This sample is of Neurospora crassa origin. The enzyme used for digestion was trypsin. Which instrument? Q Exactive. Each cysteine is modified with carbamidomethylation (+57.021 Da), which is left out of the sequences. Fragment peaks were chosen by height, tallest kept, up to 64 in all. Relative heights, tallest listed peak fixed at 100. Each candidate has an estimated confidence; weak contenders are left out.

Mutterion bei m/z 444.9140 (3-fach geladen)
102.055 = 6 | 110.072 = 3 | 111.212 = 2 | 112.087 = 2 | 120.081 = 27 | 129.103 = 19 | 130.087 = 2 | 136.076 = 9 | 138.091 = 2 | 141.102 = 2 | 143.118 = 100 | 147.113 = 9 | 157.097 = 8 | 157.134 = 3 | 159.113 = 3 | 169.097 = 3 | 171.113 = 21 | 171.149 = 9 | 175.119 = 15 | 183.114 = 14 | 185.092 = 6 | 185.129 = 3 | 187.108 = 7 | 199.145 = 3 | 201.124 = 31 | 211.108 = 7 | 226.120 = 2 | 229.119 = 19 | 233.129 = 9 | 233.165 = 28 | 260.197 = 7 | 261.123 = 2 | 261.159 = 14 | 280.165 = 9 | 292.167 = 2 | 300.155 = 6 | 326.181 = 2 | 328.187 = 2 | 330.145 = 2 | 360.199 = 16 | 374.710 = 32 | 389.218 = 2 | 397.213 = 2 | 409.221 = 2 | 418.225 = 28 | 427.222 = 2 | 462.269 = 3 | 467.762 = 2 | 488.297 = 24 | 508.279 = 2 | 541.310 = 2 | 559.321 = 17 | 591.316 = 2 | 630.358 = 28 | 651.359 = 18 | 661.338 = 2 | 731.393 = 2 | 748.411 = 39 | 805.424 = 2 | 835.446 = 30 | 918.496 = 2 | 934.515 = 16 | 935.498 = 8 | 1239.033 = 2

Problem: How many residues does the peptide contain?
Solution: It has 12 residues.

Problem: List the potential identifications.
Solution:
1. GLEVVSPYKGQR (0.99)

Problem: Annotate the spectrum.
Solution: imm E = 102.055, imm R-NH3 = 112.087, imm Y = 136.076, a2 = 143.118, int(SP-CO) = 157.097, int(VS-CO) = 159.113, int(VS-H2O) = 169.097, b2 = 171.113, int(VV-CO) = 171.149, y1 = 175.119, int(SP) = 185.092, int(VS) = 187.108, int(VV) = 199.145, int(EV-CO) = 201.124, int(EV-H2O) = 211.108, int(EV) = 229.119, int(PY-CO) = 233.129, int(PY) = 261.123, int(YK) = 292.167, b3 = 300.155, y5^2 = 326.181, int(EVV) = 328.187, y3 = 360.199, y6^2 = 374.710, int(PYK) = 389.218, y7-H2O^2 = 409.221, y7^2 = 418.225, y8^2 = 467.762, y4 = 488.297, y5 = 651.359, y6-NH3 = 731.393, y6 = 748.411, y7 = 835.446, y8 = 934.515

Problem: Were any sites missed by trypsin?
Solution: Count: 1. Location: after K9.

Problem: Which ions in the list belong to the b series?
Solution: b2 and b3.